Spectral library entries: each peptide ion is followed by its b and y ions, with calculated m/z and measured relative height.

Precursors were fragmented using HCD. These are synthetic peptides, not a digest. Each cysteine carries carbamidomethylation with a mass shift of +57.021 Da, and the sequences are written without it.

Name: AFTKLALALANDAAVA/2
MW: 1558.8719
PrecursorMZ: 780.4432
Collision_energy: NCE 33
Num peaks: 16
219.113 315 b2
260.160 158 y3
320.160 145 b3
331.198 66 y4
448.255 92 b4
465.295 171 b9²⁺
561.340 315 b5
615.348 329 b12²⁺
632.377 131 b6
650.867 79 b13²⁺
745.461 999 b7
816.498 145 b8
929.582 552 b9
1000.619 39 b10
1229.689 237 b12
1300.726 473 b13

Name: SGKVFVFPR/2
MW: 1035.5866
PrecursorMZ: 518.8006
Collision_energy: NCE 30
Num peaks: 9
272.172 80 y2
273.156 250 b3
372.224 460 b4
419.240 160 y3
446.774 170 y7²⁺
475.285 80 y8²⁺
518.309 310 y4
665.377 999 y5
764.445 599 y6

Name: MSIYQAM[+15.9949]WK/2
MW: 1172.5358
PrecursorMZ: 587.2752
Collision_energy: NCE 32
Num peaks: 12
147.113 569 y1
219.080 509 b2
332.164 120 b3
333.192 220 y2
421.697 100 y6²⁺
480.228 180 y3
551.265 180 y4
679.323 420 y5
694.323 60 b6
842.387 999 y6
955.471 320 y7
1042.503 380 y8

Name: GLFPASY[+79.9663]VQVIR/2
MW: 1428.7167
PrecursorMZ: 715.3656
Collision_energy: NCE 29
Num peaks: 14
171.113 20 b2
175.119 30 y1
288.203 20 y2
318.181 20 b3
387.271 20 y3
508.252 20 y8²⁺
515.330 10 y4
556.779 999 y9²⁺
614.398 20 y5
630.313 200 y10²⁺
857.428 20 y6
944.460 120 y7
1015.497 90 y8
1112.550 310 y9

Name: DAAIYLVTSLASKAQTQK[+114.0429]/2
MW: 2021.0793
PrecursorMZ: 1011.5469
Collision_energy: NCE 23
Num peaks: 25
258.108 120 b3
261.156 909 y1
371.193 280 b4
389.214 350 y2
490.262 819 y3
534.256 290 b5
618.321 120 y4
647.340 450 b6
689.358 440 y5
744.923 120 y13²⁺
746.408 490 b7
817.453 490 y6
826.454 370 y14²⁺
847.456 410 b8
904.485 829 y7
975.522 999 y8
1088.606 420 y9
1118.609 450 b11
1175.638 480 y10
1276.686 819 y11
1375.754 350 y12
1404.773 240 b14
1532.832 529 b15
1633.880 190 b16
1761.938 310 b17

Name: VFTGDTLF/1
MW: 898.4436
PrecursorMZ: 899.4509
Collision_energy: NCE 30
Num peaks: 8
166.086 200 y1
247.144 999 b2
279.170 260 y2
348.192 340 b3
405.213 160 b4
520.240 250 b5
621.288 410 b6
734.372 190 b7

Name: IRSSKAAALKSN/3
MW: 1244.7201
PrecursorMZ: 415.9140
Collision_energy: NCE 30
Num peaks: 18
133.061 202 y1
220.093 106 y2
270.192 96 b2
286.679 191 b5²⁺
302.177 64 y6²⁺
322.198 999 b6²⁺
348.188 404 y3
357.224 85 b3
357.716 319 b7²⁺
444.257 510 b4
461.272 946 y4
513.825 149 b10²⁺
532.309 542 y5
557.341 159 b11²⁺
572.352 839 b5
603.346 383 y6
643.389 138 b6
674.383 106 y7